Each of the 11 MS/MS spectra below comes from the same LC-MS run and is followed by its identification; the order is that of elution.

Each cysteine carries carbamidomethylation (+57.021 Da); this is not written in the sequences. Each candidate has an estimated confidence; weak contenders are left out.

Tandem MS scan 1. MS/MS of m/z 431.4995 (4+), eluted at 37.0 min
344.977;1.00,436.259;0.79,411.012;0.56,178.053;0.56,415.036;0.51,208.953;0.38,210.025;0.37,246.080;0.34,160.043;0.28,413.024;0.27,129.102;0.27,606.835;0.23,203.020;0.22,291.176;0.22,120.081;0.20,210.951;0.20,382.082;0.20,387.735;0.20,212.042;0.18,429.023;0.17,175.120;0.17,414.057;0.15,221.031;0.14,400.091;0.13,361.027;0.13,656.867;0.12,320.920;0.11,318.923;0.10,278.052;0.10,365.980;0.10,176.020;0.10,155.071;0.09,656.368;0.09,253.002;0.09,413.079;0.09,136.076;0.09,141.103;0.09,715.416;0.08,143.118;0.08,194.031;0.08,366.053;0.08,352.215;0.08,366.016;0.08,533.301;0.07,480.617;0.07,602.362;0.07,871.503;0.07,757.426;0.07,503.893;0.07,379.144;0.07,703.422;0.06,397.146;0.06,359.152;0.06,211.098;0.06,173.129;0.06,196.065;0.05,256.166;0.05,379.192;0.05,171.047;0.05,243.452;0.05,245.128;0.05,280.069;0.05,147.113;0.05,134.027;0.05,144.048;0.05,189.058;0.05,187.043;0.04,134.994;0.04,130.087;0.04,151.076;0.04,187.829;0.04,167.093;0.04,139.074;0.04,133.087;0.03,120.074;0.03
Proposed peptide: (ac)-AGIKVFGHPASIATRR (prob. 0.99)
Peak assignments: 436.259 (y8++) | 606.835 (y11++) | 291.176 (y8+++) | 120.081 (imm F) | 387.735 (y7++) | 175.120 (y1+) | 656.867 (y12++ iso1) | 656.368 (y12++) | 715.416 (b7+) | 352.215 (y6++) | 533.301 (y10++) | 480.617 (y13+++) | 871.503 (y8+) | 757.426 (y7-NH3+) | 703.422 (y6+) | 256.166 (b5++)

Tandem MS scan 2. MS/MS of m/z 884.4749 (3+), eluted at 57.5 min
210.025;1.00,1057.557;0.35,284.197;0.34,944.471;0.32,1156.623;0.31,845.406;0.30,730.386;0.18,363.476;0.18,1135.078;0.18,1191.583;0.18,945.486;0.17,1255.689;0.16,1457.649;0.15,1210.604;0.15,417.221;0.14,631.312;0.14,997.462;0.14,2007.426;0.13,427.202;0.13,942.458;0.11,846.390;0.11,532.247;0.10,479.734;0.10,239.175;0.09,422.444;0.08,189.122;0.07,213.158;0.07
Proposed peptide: VALVNYGEDHGKLVVIVDVVDQNR (prob. 0.90)
Peak assignments: 1057.557 (y9+) | 284.197 (b3+) | 944.471 (y8+) | 1156.623 (y10+) | 845.406 (y7+) | 730.386 (y6+) | 1135.078 (y20++) | 1255.689 (y11+) | 417.221 (y3+) | 631.312 (y5+) | 532.247 (y4+) | 213.158 (LV internal)

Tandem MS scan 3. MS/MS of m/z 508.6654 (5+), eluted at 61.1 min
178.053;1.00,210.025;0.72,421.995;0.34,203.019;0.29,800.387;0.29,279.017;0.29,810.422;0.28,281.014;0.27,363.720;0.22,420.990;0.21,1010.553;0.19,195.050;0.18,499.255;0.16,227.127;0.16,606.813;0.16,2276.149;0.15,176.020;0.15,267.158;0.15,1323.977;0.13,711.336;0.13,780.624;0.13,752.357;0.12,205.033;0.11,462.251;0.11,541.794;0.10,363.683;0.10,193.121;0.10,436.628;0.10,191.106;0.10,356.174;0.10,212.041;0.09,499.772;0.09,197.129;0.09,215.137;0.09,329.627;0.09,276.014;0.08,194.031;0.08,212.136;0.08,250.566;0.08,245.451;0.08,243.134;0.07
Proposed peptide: AGNKGAETALTALEMASLFEHHLK (prob. 0.90)
Peak assignments: 800.387 (b9+) | 810.422 (y6+) | 1010.553 (y8+) | 499.255 (b6+) | 606.813 (y10++) | 711.336 (b8-H2O+) | 462.251 (y7++) | 356.174 (b8-H2O++)

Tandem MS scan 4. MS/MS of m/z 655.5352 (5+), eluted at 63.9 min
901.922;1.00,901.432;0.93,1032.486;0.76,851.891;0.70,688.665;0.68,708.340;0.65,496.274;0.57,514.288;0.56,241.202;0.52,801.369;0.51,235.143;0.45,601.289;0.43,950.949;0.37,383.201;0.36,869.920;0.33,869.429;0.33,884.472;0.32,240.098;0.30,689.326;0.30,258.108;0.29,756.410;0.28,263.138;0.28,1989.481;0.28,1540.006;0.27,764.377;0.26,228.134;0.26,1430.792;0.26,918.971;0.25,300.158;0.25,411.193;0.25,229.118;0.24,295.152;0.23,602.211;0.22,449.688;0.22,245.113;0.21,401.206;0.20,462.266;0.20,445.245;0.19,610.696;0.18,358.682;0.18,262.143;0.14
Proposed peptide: TILDAIEQVGGIYVVTADHGNAEDM(ox)VKRDK (prob. 0.90)
Peak assignments: 901.432 (y16++) | 1032.486 (y18++) | 851.891 (y15++) | 688.665 (y18+++) | 708.340 (y12++) | 496.274 (b5-H2O+) | 514.288 (b5+) | 801.369 (y14++) | 235.143 (YV-CO internal) | 601.289 (y16+++) | 950.949 (y17++) | 869.429 (y16-CH4SO++) | 884.472 (b8+) | 240.098 (EQ-H2O internal) | 258.108 (EQ internal) | 756.410 (b7+) | 263.138 (YV internal) | 764.377 (y21+++) | 228.134 (QV internal) | 300.158 (LDA internal) | 229.118 (LD internal) | 245.113 (y2-NH3+) | 401.206 (y3-NH3+) | 262.143 (y2+)

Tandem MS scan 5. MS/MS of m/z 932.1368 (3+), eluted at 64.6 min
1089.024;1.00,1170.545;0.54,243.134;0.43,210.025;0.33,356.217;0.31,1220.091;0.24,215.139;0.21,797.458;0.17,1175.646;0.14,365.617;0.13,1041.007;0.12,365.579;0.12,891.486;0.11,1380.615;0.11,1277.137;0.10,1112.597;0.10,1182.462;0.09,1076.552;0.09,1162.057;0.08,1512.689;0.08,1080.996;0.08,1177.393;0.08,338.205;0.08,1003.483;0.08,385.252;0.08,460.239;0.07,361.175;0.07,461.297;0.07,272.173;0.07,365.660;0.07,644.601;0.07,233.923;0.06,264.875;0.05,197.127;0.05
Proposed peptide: ELIVYPTGETMREYWEPNNLAIR (prob. 0.90)
Peak assignments: 1089.024 (y18++) | 1170.545 (y19++) | 243.134 (b2+) | 356.217 (b3+) | 1220.091 (y20++) | 215.139 (a2+) | 797.458 (y7+) | 1112.597 (y9+) | 1162.057 (b19++) | 338.205 (b3-H2O+)

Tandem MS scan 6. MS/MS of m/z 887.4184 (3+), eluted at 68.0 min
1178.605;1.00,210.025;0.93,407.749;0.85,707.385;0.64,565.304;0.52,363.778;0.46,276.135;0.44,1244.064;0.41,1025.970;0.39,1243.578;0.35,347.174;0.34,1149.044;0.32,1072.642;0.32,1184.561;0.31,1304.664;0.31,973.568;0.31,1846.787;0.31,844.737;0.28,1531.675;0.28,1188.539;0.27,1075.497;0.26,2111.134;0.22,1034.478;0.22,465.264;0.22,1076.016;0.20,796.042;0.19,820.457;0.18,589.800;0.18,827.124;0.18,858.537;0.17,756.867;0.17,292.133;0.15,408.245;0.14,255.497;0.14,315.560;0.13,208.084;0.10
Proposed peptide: AGFAFVYMEDERDAEDAIRALDR (prob. 0.90)
Peak assignments: 407.749 (y7++) | 565.304 (y10++) | 276.135 (b3+) | 1025.970 (y17-NH3++) | 1243.578 (b22++) | 347.174 (b4+) | 1149.044 (y19-NH3++) | 1184.561 (y20-NH3++) | 1846.787 (b16+) | 844.737 (y21+++) | 1531.675 (b13+) | 1075.497 (y18-NH3++) | 1034.478 (y17++) | 465.264 (y8++) | 756.867 (y13-NH3++)

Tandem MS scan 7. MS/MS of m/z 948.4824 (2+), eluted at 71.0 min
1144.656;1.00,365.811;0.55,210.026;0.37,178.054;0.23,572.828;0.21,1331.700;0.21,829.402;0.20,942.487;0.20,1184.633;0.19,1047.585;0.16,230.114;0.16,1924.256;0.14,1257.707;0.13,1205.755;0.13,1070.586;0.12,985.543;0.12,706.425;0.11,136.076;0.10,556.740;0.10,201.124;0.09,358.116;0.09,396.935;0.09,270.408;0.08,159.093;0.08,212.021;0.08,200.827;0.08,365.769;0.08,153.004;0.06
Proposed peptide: TQTSFFNKLFSCFIR (prob. 0.90)
Peak assignments: 1331.700 (y10+) | 829.402 (y6+) | 942.487 (y7+) | 1184.633 (y9+) | 230.114 (b2+) | 1070.586 (y8+)

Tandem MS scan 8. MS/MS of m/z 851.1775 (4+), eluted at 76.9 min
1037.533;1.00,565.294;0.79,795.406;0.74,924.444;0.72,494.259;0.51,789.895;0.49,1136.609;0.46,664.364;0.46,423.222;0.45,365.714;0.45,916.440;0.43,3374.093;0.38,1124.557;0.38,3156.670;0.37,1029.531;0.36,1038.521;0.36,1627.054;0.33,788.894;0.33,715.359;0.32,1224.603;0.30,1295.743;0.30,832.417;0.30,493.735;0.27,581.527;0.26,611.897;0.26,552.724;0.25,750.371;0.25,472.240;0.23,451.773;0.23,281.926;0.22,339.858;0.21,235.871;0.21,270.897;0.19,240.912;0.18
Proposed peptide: KLDDLKISCEVYNLGTGNGTSVLEMVAAFEK (prob. 0.90)
Peak assignments: 1037.533 (y9+) | 565.294 (y5+) | 795.406 (y7+) | 924.444 (y8+) | 494.259 (y4+) | 789.895 (b13++) | 1136.609 (y10+) | 664.364 (y6+) | 423.222 (y3+) | 1124.557 (b21-H2O++) | 472.240 (b4+)

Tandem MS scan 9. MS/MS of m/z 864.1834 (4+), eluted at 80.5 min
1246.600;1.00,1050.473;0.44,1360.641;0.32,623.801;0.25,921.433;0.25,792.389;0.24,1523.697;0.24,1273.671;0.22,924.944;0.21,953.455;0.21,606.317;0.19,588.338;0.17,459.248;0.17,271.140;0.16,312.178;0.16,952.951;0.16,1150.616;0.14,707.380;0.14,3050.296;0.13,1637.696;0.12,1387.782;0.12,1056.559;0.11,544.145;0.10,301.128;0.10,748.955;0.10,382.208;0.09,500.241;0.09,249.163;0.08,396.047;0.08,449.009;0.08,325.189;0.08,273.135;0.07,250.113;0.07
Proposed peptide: GVNWTSIRPVYIYGPLNYNPVEEWFFHR (prob. 0.90)
Peak assignments: 1246.600 (y9+) | 1050.473 (y7+) | 1360.641 (y10+) | 623.801 (y9++) | 921.433 (y6+) | 792.389 (y5+) | 1523.697 (y11+) | 1273.671 (b11+) | 953.455 (y15++ iso1) | 606.317 (y4+) | 459.248 (y3+) | 271.140 (b3+) | 312.178 (y2+) | 952.951 (y15++) | 301.128 (NW internal) | 382.208 (GPLN internal) | 325.189 (PLN internal) | 273.135 (NW-CO internal)

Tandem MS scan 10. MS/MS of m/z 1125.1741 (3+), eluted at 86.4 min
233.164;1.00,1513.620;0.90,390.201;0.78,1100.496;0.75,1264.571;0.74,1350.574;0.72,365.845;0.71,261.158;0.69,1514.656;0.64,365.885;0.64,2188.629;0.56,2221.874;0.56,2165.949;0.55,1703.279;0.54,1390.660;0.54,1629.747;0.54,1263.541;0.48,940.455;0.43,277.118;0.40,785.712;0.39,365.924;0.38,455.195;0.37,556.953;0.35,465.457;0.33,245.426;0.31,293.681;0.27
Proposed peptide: IFEIDNDFSDLEKFFYSYCSSSYLNNR (prob. 0.90)
Peak assignments: 233.164 (a2+) | 1513.620 (y12+) | 390.201 (b3+) | 1100.496 (y9+) | 1350.574 (y11+) | 261.158 (b2+) | 1263.541 (y10+) | 940.455 (y8+)

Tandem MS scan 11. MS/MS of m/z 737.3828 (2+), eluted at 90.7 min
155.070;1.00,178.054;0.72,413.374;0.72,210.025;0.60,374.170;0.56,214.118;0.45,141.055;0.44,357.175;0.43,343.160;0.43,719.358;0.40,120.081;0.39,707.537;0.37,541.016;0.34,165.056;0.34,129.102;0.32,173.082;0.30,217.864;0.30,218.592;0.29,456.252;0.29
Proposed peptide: VNEIWLPFELDV (prob. 0.90)
Peak assignments: 374.170 (PFE internal) | 214.118 (b2+) | 357.175 (NEI internal) | 343.160 (b3+) | 719.358 (y6+) | 120.081 (imm F) | 456.252 (b4+)

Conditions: The sample comes from Arabidopsis thaliana. Immunoprecipitation-mass spectrometry was used to find proteins that interact with coilin in Arabidopsis. Transgenic seedlings expressing epitope-tagged coilin (coilin-FLAG, FLAG-coilin or coilin-mRed) were used as bait, with anti-FLAG or RFP-trap pull-downs. Proteolysis: trypsin. Acquired on Q Exactive with HCD.